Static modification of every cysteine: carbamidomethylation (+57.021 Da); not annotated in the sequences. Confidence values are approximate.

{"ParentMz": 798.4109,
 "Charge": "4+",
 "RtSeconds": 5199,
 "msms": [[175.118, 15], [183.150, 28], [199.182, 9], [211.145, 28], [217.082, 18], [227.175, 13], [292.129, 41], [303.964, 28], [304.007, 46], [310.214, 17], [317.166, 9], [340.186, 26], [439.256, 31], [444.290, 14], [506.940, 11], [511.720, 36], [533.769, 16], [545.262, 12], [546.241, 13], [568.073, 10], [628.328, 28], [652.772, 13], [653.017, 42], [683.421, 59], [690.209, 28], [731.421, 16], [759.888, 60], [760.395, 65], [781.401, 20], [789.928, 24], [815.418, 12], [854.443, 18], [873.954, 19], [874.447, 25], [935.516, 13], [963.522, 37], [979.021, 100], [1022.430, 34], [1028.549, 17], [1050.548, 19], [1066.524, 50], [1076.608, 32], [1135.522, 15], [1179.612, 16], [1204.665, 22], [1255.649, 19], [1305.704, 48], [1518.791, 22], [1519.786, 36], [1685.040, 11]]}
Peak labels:
175.118  y1
854.443  y7
1066.524  y9
533.769  y9^2
1179.612  y10
1518.791  y13
759.888  y13^2
506.940  y13^3
873.954  y15^2
979.021  y17^2
653.017  y17^3
1028.549  y18^2
1022.430  b9
1135.522  b10
815.418  y14-H2O^2
310.214  int(IVP)
340.186  int(PEI)
439.256  int(PIVE)
760.395  y13^2 M+1
1519.786  y13 M+1
Proposed peptide: YASICQQNGIVPIVEPEILPDGEHDLKR
Conf.: 0.90
Formula: C140H224N38O45S; Theoretical neutral mass: 3189.6128 Da; Share of listed intensity explained: 46%; Bond coverage: 9 of 27; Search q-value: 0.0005; Protein: Fructose-bisphosphate aldolase C-B (aldocb, Q8JH70); Location: 174-201; Protein's organism: Danio rerio; Measured neutral mass: 3189.614 Da; Residues the ladder does not order: Y1-G9, P12-I13, V14-E15, P16-I18, P20-D21, G22-K27

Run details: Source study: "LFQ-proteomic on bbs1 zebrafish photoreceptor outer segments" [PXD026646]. Material from Danio rerio was analysed. Recorded for this sample: material: photoreceptor outer segments (retina); genotype: wild type sibling; time: adult, 5 months; extract: sucrose gradient enriched outer segments. Digestion of the proteins employed trypsin. Instrument = Q Exactive HF; fragmentation = HCD.